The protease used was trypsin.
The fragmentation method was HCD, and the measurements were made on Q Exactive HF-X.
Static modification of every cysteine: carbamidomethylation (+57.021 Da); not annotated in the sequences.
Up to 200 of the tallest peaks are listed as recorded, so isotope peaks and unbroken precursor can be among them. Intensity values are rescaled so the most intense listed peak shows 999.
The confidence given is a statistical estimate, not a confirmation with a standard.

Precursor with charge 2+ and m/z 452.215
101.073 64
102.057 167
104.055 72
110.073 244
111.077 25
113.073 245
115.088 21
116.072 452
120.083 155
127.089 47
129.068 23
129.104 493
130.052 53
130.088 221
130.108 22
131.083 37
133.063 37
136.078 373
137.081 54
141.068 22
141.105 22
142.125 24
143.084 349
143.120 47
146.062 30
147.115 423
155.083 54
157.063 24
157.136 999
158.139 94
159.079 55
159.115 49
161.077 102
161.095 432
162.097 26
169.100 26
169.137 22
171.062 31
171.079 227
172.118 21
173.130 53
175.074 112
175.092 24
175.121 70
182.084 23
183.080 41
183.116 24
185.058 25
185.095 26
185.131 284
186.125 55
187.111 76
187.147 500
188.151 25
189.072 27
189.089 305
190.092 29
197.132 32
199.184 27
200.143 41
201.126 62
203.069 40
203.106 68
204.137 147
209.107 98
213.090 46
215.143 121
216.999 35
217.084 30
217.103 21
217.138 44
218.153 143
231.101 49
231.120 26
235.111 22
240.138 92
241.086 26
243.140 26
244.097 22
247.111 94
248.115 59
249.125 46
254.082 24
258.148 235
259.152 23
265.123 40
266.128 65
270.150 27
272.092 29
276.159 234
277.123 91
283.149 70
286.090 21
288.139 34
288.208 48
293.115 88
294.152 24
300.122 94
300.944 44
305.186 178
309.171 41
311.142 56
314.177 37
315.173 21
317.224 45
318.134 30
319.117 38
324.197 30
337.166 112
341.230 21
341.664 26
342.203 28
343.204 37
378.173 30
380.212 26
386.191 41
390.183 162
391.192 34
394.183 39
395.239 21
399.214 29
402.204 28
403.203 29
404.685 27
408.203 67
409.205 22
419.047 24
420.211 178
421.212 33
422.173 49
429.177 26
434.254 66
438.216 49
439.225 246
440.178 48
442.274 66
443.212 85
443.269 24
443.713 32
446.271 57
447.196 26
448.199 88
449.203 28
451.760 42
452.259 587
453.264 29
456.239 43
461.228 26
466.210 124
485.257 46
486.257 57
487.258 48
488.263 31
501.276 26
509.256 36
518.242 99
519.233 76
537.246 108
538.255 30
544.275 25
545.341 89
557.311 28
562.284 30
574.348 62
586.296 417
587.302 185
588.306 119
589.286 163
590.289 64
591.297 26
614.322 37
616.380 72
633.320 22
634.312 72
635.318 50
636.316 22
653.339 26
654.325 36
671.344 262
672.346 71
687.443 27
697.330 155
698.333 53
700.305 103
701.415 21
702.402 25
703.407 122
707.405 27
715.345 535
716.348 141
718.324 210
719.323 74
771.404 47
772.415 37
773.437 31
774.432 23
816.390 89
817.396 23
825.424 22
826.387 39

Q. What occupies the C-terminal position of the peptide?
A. Lysine, written K.

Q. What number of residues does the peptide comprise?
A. 7 residues.

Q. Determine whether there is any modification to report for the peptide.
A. No, none to report.

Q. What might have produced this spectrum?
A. STEFYEK (firm)

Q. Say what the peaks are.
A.
715.345	y5
129.104	y1-H2O
161.095	a2
147.115	y1
586.296	y4
136.078	imm Y
189.089	b2
439.225	y3
258.148	y2-H2O
276.159	y2
171.079	b2-H2O
130.088	y1-NH3
587.302	y4+i
102.057	imm E
120.083	imm F
697.330	y5-H2O
716.348	y5+i
588.306	y4+2i
300.122	b3-H2O
816.390	y6
443.212	precursor-H2O²⁺
137.081	imm Y+i
698.333	y5-H2O+i
421.212	y3-H2O
443.713	precursor-H2O²⁺+i
378.173	int(TEF)
318.134	b3
190.092	b2+i
447.196	b4-H2O
162.097	a2+i
259.152	y2-H2O+i
817.396	y6+i
130.108	y1-H2O+i